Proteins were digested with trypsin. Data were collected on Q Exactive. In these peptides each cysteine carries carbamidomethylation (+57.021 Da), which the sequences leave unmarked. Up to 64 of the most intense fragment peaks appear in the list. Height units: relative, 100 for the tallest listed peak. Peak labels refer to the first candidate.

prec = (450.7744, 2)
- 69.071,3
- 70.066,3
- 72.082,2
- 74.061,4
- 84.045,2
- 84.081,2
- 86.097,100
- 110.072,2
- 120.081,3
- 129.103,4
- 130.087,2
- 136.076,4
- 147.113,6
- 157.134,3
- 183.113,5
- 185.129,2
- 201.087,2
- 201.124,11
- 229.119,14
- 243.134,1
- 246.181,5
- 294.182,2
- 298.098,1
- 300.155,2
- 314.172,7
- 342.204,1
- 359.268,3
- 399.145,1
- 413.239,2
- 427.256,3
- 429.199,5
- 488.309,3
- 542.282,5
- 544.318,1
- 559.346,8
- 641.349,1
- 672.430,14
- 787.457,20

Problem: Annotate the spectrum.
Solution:
ion	m/z
y_1 +K	147.113
y_2 +V	246.181
y_3 +L	359.268
y_4 +E	488.309
y_5 +A	559.346
y_6 +L	672.430
y_7 +D	787.457
b_2 +ID	229.119
b_3 +L	342.204
b_4 +A	413.239
b_5 +E	542.282
y_1-H2O	129.103
y_1-NH3	130.087
a_2	201.124
internal LA-CO	157.134
internal LA	185.129
internal AE	201.087
internal EL	243.134
internal DLA	300.155
internal LAE	314.172
internal LAEL	427.256
internal DLAE	429.199
Imm-V	72.082
Imm-E-H2O	84.045
Imm-K-NH3	84.081
Imm-L/I	86.097

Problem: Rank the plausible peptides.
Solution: IDLAELVK (confidence 99%)

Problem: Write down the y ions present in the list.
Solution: y1, y2, y3, y4, y5, y6 and y7.

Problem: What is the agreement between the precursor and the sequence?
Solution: The deviation from the calculated m/z of 450.7737 is +1.6 ppm.

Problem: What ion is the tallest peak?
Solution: m/z 86.097 is Imm-L/I: the immonium ion of leucine or isoleucine.